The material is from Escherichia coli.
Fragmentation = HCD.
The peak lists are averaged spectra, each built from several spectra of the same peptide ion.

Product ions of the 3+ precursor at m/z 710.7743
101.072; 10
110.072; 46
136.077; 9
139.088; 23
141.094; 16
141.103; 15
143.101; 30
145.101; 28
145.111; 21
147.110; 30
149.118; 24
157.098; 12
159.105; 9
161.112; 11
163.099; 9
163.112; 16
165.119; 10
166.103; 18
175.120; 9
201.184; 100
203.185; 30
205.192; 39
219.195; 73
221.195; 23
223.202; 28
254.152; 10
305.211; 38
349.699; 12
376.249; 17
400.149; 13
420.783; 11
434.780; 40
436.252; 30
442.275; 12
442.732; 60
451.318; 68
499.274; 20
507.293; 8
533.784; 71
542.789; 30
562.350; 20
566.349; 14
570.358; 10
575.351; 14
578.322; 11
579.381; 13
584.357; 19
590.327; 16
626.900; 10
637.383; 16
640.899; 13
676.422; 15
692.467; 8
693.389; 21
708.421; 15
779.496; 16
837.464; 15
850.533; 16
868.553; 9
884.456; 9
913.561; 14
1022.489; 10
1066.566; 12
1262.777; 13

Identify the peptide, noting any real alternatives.
[+304.2054]-MK[+304.2054]PTTIASLQK[+304.2054]
Confidence in the match: very strong

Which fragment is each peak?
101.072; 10 [Q immonium]
110.072; 46 [none]
136.077; 9 [none]
139.088; 23 [none]
141.094; 16 [none]
141.103; 15 [none]
143.101; 30 [none]
145.101; 28 [none]
145.111; 21 [none]
147.110; 30 [none]
149.118; 24 [none]
157.098; 12 [none]
159.105; 9 [none]
161.112; 11 [none]
163.099; 9 [none]
163.112; 16 [none]
165.119; 10 [none]
166.103; 18 [none]
175.120; 9 [none]
201.184; 100 [none]
203.185; 30 [none]
205.192; 39 [none]
219.195; 73 [none]
221.195; 23 [none]
223.202; 28 [none]
254.152; 10 [none]
305.211; 38 [tag ion]
349.699; 12 [none]
376.249; 17 [none]
400.149; 13 [none]
420.783; 11 [none]
434.780; 40 [b2++]
436.252; 30 [b1+]
442.275; 12 [none]
442.732; 60 [none]
451.318; 68 [y1+]
499.274; 20 [none]
507.293; 8 [none]
533.784; 71 [none]
542.789; 30 [none]
562.350; 20 [y2-NH3+]
566.349; 14 [none]
570.358; 10 [none]
575.351; 14 [b5-H2O++]
578.322; 11 [none]
579.381; 13 [y2+]
584.357; 19 [b5++]
590.327; 16 [none]
626.900; 10 [none]
637.383; 16 [none]
640.899; 13 [b6++]
676.422; 15 [b7++]
692.467; 8 [y3+]
693.389; 21 [none]
708.421; 15 [none]
779.496; 16 [y4+]
837.464; 15 [none]
850.533; 16 [y5+]
868.553; 9 [b2+]
884.456; 9 [none]
913.561; 14 [none]
1022.489; 10 [none]
1066.566; 12 [none]
1262.777; 13 [y9+]

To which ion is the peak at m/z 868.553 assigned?
The peak at m/z 868.553 is b2+: the first 2 residues (MK), charge 1+.

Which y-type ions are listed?
y1, y2, y3, y4, y5 and y9.

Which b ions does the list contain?
b1, b2, b5, b6 and b7.